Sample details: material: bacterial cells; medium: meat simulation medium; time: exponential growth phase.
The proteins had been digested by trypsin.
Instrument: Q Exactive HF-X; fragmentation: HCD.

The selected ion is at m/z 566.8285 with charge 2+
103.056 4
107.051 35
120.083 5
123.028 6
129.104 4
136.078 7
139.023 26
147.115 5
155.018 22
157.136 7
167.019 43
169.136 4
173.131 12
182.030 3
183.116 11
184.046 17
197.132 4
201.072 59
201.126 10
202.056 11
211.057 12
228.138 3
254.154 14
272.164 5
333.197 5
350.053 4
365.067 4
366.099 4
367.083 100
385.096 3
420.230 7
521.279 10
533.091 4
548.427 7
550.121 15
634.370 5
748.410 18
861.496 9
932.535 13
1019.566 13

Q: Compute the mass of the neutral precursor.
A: Using (m/z − 1.00728) × 2, the mass is 1131.642 Da.

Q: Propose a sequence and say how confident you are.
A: LSAINITSWK, probability 0.99

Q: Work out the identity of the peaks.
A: y1-H2O 129.104; y1 147.115; a2 173.131; b2-H2O 183.116; b2 201.126; b3-H2O 254.154; b3 272.164; y2 333.197; y3 420.230; y4 521.279; y5 634.370; y6 748.410; y7 861.496; y8 932.535; y9 1019.566

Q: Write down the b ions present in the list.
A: b2 and b3.

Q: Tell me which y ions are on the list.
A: y1, y2, y3, y4, y5, y6, y7, y8 and y9.